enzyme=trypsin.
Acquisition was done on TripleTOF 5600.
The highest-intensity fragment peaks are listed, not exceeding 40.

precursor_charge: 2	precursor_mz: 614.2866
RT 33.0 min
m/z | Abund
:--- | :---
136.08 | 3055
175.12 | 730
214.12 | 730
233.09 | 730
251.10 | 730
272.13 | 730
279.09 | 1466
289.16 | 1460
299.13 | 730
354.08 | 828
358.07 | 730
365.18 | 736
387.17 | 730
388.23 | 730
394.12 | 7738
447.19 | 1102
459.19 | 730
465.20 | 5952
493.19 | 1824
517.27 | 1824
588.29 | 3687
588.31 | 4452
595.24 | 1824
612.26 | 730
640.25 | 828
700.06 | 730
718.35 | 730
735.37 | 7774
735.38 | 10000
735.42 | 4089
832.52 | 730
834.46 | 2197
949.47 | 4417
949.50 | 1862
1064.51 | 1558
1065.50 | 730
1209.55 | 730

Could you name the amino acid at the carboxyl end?
Arginine, written R.

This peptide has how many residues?
Length: 10 residues.

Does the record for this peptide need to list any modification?
Modifications to report: none.

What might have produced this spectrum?
YDDVFAEVNR
Conf.: confident, 99%

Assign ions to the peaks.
[(175.12, "y1"), (289.16, "y2"), (388.23, "y3"), (517.27, "y4"), (588.31, "y5"), (735.38, "y6"), (834.46, "y7"), (949.47, "y8"), (1064.51, "y9"), (279.09, "b2"), (394.12, "b3"), (493.19, "b4"), (640.25, "b5"), (272.13, "y2-17"), (718.35, "y6-17"), (251.10, "a2"), (465.20, "a4"), (214.12, "int(VN)"), (136.08, "Y immonium")]

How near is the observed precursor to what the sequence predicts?
Error in ppm: +1.5 (calculated m/z 614.2857).

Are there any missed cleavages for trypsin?
None present.

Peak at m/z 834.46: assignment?
m/z 834.46 corresponds to y7, i.e. the last 7 residues (VFAEVNR), charge 1+.

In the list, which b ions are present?
b2, b3, b4 and b5.